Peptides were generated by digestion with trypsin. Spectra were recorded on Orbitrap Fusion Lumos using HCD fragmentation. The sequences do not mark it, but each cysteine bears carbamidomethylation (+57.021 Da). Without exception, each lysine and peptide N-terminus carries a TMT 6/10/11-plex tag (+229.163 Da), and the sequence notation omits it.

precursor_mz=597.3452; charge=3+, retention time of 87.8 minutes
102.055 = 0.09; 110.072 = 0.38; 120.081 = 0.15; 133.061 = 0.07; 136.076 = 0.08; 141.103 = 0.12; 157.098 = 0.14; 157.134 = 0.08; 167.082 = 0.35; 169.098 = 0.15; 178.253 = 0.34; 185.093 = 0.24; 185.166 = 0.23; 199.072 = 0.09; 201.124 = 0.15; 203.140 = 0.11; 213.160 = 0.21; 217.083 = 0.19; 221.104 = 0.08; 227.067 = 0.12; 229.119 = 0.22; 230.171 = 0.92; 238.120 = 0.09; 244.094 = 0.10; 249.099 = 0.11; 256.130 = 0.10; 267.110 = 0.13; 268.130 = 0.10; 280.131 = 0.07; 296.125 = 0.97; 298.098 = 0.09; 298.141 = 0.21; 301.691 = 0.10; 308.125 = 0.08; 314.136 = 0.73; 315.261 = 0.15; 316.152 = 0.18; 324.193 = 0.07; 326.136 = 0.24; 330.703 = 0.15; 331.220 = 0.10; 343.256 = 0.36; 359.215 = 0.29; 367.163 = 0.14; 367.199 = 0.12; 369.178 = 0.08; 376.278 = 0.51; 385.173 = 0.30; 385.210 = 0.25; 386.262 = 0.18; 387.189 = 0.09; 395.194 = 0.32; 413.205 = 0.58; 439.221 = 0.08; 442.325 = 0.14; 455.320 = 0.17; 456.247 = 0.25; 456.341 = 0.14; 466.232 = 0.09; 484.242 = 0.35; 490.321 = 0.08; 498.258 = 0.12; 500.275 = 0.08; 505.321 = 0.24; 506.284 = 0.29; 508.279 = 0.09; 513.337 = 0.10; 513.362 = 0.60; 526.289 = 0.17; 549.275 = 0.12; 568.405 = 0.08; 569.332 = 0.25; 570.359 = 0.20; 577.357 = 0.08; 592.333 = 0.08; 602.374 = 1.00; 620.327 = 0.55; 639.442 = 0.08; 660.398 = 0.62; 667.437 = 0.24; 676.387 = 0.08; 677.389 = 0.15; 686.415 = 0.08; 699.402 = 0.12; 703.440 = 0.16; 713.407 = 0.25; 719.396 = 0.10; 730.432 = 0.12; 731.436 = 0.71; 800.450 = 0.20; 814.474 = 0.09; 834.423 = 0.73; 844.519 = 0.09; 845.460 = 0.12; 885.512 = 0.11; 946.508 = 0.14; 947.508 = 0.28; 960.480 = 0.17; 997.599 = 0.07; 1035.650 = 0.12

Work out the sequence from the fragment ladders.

Precursor at m/z 597.3452 and 3+, hence neutral mass 1789.014 Da.

The y-ion series, read from the C-terminus, with a start of 19.018 (water plus a proton):
y2 505.321: +486.303 = a mass that would fit E + K(+229.16)
y3 602.374: +97.053 = P
y4 730.432: +128.058 = Q
y5 845.460: +115.028 = D
y6 946.508: +101.048 = T
Gap between the last y ion and the whole peptide (MH+): 843.51 = a gap, left open

b ions in order from the N-terminus, measured from a proton (1.007):
b1 343.256: +342.249 = L/I with the terminal +229.16
b2 456.341: +113.085 = L/I
b3 513.362: +57.021 = G
b4 660.398: +147.036 = M(+15.99)
b5 731.436: +71.038 = A
b6 844.519: +113.083 = L/I

So far the sequence reads LLGM[Oxidation]ALTDQP<486.303>, with masses in place of the unread parts. Leu and Ile weigh the same, so both are written L.

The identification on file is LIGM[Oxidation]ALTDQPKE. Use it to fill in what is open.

486.303 = K[TMT6plex]E (calculated 486.300)
Total: 1789.006 Da calculated, 1789.014 Da from the precursor.

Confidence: near certain, 99%
Ion assignments:
m/z 102.06: imm. E
m/z 230.17: intact tag
m/z 301.69: y3++
m/z 315.26: a1
m/z 343.26: b1
m/z 456.34: b2
m/z 505.32: y2
m/z 513.36: b3
m/z 602.37: y3
m/z 660.40: b4
m/z 667.44: b5-CH4SO
m/z 703.44: a5
m/z 713.41: y4-NH3
m/z 730.43: y4
m/z 731.44: b5
m/z 844.52: b6
m/z 845.46: y5
m/z 946.51: y6